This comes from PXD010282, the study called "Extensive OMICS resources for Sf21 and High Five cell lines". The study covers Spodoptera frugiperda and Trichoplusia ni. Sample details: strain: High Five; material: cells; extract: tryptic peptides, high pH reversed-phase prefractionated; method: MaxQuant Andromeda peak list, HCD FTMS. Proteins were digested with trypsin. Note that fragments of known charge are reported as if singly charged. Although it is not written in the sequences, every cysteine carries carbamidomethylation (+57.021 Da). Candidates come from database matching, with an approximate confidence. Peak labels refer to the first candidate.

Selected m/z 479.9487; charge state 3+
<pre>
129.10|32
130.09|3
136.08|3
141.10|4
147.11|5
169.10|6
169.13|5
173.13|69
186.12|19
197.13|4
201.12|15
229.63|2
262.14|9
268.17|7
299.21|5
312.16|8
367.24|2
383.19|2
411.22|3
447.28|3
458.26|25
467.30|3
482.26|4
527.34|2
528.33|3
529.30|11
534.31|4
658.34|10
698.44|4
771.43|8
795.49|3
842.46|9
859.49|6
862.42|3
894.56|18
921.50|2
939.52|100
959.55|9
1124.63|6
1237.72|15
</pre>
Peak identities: 147.11 y1 +K, 262.14 y2 +D, 458.26 y4 +PV, 229.63 y4++, 529.30 y5 +A, 658.34 y6 +E, 771.43 y7 +L, 842.46 y8 +A, 939.52 y9 +P, 534.31 y10++ +K, 1124.63 y11 +G, 1237.72 y12 +L, 201.12 b2 +SL, 129.10 y1-H2O, 130.09 y1-NH3, 921.50 y9-H2O, 173.13 a2, 141.10 int(PA-CO), 169.10 int(PA), 169.13 int(PV-CO), 186.12 int(GK), 197.13 int(PV), 268.17 int(APV), 299.21 int(LGK), 312.16 int(PVD), 383.19 int(APVD), 411.22 int(PALE), 482.26 int(PALEA)
Leading candidate: SLLGKPALEAPVDK
Assignment confidence: secure
Molecular formula: C65H112N16O20
Monoisotopic mass: 1436.8239 Da
Error: +0.3 ppm
Backbone bonds with an ion: 11 of 13
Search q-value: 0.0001
Protein: Protein windpipe (LOC113496895, A0A7E5VUR2)
Position in protein: 504-517
Residues the ladder does not order: S1-L2, P11-V12